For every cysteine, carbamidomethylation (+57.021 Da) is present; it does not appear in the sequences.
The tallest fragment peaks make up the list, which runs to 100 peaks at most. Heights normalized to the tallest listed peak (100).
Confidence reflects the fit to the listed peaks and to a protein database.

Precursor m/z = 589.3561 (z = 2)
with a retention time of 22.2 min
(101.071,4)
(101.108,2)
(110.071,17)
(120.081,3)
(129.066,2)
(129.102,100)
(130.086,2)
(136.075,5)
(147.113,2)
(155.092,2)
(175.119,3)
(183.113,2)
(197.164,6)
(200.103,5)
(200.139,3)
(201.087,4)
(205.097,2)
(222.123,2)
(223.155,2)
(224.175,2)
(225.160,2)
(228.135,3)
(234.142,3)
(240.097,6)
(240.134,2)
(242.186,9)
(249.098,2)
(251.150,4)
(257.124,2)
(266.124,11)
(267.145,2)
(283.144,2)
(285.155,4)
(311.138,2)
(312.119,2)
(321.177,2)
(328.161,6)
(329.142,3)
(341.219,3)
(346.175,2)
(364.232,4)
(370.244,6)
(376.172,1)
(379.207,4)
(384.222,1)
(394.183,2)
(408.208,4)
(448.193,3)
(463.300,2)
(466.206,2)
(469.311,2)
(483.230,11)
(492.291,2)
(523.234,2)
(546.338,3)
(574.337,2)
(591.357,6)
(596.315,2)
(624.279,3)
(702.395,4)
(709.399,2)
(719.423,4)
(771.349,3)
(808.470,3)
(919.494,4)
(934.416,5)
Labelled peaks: 110.071 immonium H | 483.230 y4 | 242.186 b2 | 328.161 y3-H2O | 370.244 b3 | 200.103 y2-H2O | 101.071 immonium Q | 364.232 internal LLH | 919.494 y8-NH3 | 379.207 internal LHQ | 201.087 y2-NH3 | 329.142 y3-NH3 | 808.470 y7 | 341.219 internal QVL | 224.175 b2-H2O | 225.160 b2-NH3 | 596.315 y5 | 463.300 internal VLLH | 709.399 y6 | 101.108 immonium K | 492.291 internal LLHQ | 394.183 internal HQQ | 469.311 b4 | 466.206 y4-NH3 | 346.175 y3
Peptide call: LKQVLLHQQA
P(correct): 99%
Mods: none | Chemical formula: C53H92N16O14 | Theoretical neutral mass: 1176.6979 Da | Explained intensity: 31% | Backbone bonds with an ion: 6 of 9 | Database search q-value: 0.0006 | Protein: Lactotransferrin (LTF, P02788) | Protein positions: 628-637

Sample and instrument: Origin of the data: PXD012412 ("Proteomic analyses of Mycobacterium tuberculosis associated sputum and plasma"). The study's record names Mycobacterium tuberculosis and Homo sapiens. The sample: extract: FASP tryptic digest. Digestion of the proteins employed trypsin. The instrument in this experiment was Q Exactive; ions were fragmented by HCD.